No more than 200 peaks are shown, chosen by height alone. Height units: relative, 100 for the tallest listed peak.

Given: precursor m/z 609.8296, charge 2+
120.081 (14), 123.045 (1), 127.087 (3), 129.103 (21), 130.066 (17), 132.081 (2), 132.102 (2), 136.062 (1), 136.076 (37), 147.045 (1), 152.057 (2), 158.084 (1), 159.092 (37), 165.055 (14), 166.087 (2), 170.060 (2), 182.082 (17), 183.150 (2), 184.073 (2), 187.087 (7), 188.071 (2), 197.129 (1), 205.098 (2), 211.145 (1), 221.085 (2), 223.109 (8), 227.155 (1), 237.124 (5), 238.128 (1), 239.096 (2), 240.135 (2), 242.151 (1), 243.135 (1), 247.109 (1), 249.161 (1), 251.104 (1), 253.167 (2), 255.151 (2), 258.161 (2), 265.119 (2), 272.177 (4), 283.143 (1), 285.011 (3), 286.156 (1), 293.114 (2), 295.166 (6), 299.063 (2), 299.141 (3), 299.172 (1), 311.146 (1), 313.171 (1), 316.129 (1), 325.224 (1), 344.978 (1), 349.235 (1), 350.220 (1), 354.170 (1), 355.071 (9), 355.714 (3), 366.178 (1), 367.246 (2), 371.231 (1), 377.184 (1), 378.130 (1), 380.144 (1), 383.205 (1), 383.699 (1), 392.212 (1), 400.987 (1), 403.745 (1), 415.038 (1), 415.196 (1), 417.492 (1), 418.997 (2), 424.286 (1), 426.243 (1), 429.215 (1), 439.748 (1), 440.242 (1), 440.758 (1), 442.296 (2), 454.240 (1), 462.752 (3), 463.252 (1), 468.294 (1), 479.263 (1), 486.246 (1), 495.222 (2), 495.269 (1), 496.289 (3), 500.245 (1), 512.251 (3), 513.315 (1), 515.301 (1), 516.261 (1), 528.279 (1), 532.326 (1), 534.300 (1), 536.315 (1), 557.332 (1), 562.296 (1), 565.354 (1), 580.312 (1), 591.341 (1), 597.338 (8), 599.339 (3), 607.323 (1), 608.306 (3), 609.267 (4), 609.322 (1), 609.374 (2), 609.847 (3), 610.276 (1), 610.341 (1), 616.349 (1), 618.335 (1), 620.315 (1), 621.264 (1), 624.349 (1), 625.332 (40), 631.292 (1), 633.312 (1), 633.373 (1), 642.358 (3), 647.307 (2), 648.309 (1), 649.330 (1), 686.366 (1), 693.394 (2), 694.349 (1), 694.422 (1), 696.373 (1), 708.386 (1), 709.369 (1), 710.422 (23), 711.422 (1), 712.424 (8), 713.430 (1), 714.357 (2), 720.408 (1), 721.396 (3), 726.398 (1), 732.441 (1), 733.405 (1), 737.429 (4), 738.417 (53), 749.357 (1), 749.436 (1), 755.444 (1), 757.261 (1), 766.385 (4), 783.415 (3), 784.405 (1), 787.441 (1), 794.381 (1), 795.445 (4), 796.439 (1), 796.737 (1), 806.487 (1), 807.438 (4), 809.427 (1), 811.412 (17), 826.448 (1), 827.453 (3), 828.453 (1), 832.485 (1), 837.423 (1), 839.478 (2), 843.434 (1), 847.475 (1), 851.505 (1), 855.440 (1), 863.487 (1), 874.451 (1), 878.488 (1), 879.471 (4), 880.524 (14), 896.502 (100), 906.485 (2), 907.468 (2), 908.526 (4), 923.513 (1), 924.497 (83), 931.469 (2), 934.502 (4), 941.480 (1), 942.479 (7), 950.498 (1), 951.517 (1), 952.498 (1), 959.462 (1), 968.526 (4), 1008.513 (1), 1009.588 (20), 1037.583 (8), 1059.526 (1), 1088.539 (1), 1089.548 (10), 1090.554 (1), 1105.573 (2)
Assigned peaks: 182.082 y1 +Y, 295.166 y2 +I, 1008.513 y7, 1105.573 y8 +P, 211.145 b2 +LP, 367.246 b3 +R, 496.289 b4 +E, 625.332 b5 +E, 313.171 b5(2+), 738.417 b6 +L, 924.497 b7 +W, 462.752 b7(2+), 1037.583 b8 +I, 1088.539 y8-NH3, 349.235 b3-H2O, 350.220 b3-NH3, 479.263 b4-NH3, 240.135 b4-NH3(2+), 607.323 b5-H2O, 720.408 b6-H2O, 721.396 b6-NH3, 906.485 b7-H2O, 907.468 b7-NH3, 454.240 b7-NH3(2+), 183.150 a2, 468.294 a4, 597.338 a5, 710.422 a6, 896.502 a7, 1009.588 a8, 243.135 int EL, 383.205 int PRE, 415.196 int REE, 429.215 int ELW, 512.251 int PREE, 528.279 int REEL, 811.412 int PREELW, 136.076 imm(Y), 159.092 imm(W), 463.252 b7(2+) isotope, 711.422 a6 isotope
Potential peptides:
#1 LPREELWIY, 0.99
Chemical formula: C59H87N13O15
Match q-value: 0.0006
Precursor neutral mass: 1217.645 Da

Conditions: Derived from Homo sapiens. Note that the peptides were measured with no protease digestion. The measurements were made on orbitrap.